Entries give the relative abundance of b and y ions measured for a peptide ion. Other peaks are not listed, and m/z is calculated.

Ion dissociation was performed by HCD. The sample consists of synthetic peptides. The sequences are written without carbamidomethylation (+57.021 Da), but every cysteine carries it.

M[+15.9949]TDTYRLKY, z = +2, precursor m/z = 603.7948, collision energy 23
MZ 513.258; I 100; ann b8²⁺
MZ 958.499; I 39; ann y7
MZ 843.472; I 27; ann y6
MZ 249.090; I 25; ann b2
MZ 897.413; I 25; ann b7
MZ 182.081; I 12; ann y1
MZ 310.176; I 12; ann y2
MZ 1059.547; I 12; ann y8
MZ 364.117; I 11; ann b3
MZ 742.425; I 11; ann y5
MZ 1025.508; I 9; ann b8
MZ 579.361; I 8; ann y4
MZ 784.329; I 8; ann b6
MZ 465.165; I 6; ann b4
MZ 423.260; I 4; ann y3
MZ 422.240; I 3; ann y6²⁺
MZ 479.753; I 3; ann y7²⁺

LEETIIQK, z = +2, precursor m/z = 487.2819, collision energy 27
MZ 731.430; I 100; ann y6
MZ 243.134; I 58; ann b2
MZ 860.472; I 57; ann y7
MZ 147.113; I 51; ann y1
MZ 602.387; I 23; ann y5
MZ 388.255; I 17; ann y3
MZ 275.171; I 9; ann y2
MZ 501.340; I 6; ann y4
MZ 372.177; I 5; ann b3

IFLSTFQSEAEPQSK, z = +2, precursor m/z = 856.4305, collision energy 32
MZ 459.256; I 100; ann y4
MZ 261.160; I 67; ann b2
MZ 875.411; I 26; ann y8
MZ 1338.617; I 19; ann y12
MZ 1150.537; I 16; ann y10
MZ 659.336; I 13; ann y6
MZ 1003.469; I 12; ann y9
MZ 1251.585; I 11; ann y11
MZ 234.145; I 9; ann y2
MZ 374.244; I 9; ann b3
MZ 588.299; I 8; ann y5
MZ 788.378; I 8; ann y7
MZ 1451.701; I 8; ann y13
MZ 362.203; I 3; ann y3
MZ 461.276; I 3; ann b4
MZ 147.113; I 2; ann y1

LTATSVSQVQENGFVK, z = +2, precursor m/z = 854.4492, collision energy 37
MZ 1135.574; I 100; ann y10
MZ 450.271; I 79; ann y4
MZ 564.314; I 77; ann y5
MZ 693.357; I 60; ann y6
MZ 920.484; I 60; ann y8
MZ 215.139; I 56; ann b2
MZ 821.415; I 56; ann y7
MZ 246.181; I 49; ann y2
MZ 147.113; I 39; ann y1
MZ 1321.675; I 26; ann y12
MZ 1234.643; I 23; ann y11
MZ 393.250; I 18; ann y3
MZ 1048.542; I 16; ann y9
MZ 387.224; I 12; ann b4
MZ 1422.722; I 11; ann y13
MZ 1493.759; I 7; ann y14
MZ 286.176; I 5; ann b3

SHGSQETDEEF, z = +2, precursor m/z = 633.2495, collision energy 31
MZ 166.086; I 100; ann y1
MZ 971.370; I 66; ann b9
MZ 842.328; I 57; ann b8
MZ 1100.413; I 41; ann b10
MZ 626.253; I 40; ann b6
MZ 727.301; I 23; ann b7
MZ 497.210; I 19; ann b5
MZ 225.098; I 18; ann b2
MZ 295.129; I 9; ann y2
MZ 486.189; I 9; ann b9²⁺
MZ 282.120; I 8; ann b3
MZ 421.667; I 8; ann b8²⁺
MZ 369.152; I 7; ann b4
MZ 313.630; I 4; ann b6²⁺
MZ 364.154; I 3; ann b7²⁺
MZ 550.710; I 2; ann b10²⁺

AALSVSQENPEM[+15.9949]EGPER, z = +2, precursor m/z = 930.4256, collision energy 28
MZ 960.409; I 100; ann y8
MZ 1074.452; I 61; ann y9
MZ 1418.585; I 60; ann y12
MZ 1203.495; I 42; ann y10
MZ 458.236; I 37; ann y4
MZ 343.198; I 27; ann b4
MZ 256.166; I 19; ann b3
MZ 1331.553; I 19; ann y11
MZ 587.278; I 17; ann y5
MZ 401.214; I 14; ann y3
MZ 734.314; I 12; ann y6
MZ 442.266; I 11; ann b5
MZ 786.399; I 11; ann b8
MZ 709.796; I 10; ann y12²⁺
MZ 900.442; I 10; ann b9
MZ 175.119; I 9; ann y1
MZ 1517.654; I 9; ann y13
MZ 143.081; I 8; ann b2
MZ 863.356; I 7; ann y7
MZ 529.298; I 6; ann b6
MZ 1604.686; I 6; ann y14
MZ 802.846; I 5; ann y14²⁺
MZ 759.330; I 4; ann y13²⁺
MZ 859.388; I 4; ann y15²⁺
MZ 666.280; I 3; ann y11²⁺
MZ 480.708; I 2; ann y8²⁺
MZ 537.730; I 2; ann y9²⁺
MZ 1126.537; I 2; ann b11

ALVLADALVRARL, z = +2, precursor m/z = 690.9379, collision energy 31
MZ 399.769; I 100; ann y7²⁺
MZ 284.197; I 24; ann b3
MZ 185.128; I 17; ann b2
MZ 598.877; I 12; ann y11²⁺
MZ 625.391; I 12; ann b12²⁺
MZ 798.531; I 7; ann y7
MZ 397.281; I 5; ann b4
MZ 984.595; I 5; ann y9
MZ 468.318; I 3; ann b5
MZ 492.801; I 3; ann y9²⁺
MZ 515.341; I 3; ann y4
MZ 549.343; I 3; ann y10²⁺
MZ 583.345; I 3; ann b6
MZ 654.382; I 3; ann b7
MZ 655.419; I 3; ann y12²⁺
MZ 1097.679; I 3; ann y10
MZ 457.283; I 2; ann y8²⁺

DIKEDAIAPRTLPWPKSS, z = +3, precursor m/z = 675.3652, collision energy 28
MZ 803.933; I 100; ann b14²⁺
MZ 418.230; I 81; ann y4
MZ 834.441; I 56; ann y15²⁺
MZ 662.367; I 38; ann b12²⁺
MZ 898.489; I 38; ann y16²⁺
MZ 769.920; I 25; ann y14²⁺
MZ 229.118; I 19; ann b2
MZ 710.893; I 19; ann b13²⁺
MZ 193.082; I 12; ann y2
MZ 321.177; I 12; ann y3
MZ 486.256; I 12; ann b4
MZ 601.283; I 12; ann b5
MZ 620.346; I 12; ann y11²⁺
MZ 712.406; I 12; ann y13²⁺
MZ 672.320; I 6; ann b6
MZ 676.888; I 6; ann y12²⁺
MZ 701.362; I 6; ann y6
MZ 785.404; I 6; ann b7

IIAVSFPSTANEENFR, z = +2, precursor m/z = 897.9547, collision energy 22
MZ 1164.528; I 100; ann y10
MZ 1398.628; I 31; ann y12
MZ 631.381; I 21; ann b6
MZ 298.213; I 19; ann b3
MZ 1311.596; I 17; ann y11
MZ 397.281; I 11; ann b4
MZ 784.871; I 11; ann y14²⁺
MZ 582.768; I 9; ann y10²⁺
MZ 656.302; I 9; ann y11²⁺
MZ 227.175; I 8; ann b2
MZ 484.313; I 7; ann b5
MZ 749.352; I 7; ann y13²⁺
MZ 808.358; I 5; ann y6
MZ 1568.734; I 5; ann y14
MZ 879.396; I 4; ann y7
MZ 1067.475; I 4; ann y9
MZ 1497.697; I 4; ann y13
MZ 699.818; I 3; ann y12²⁺
MZ 436.230; I 2; ann y3
MZ 565.273; I 2; ann y4
MZ 980.443; I 2; ann y8
MZ 694.315; I 1; ann y5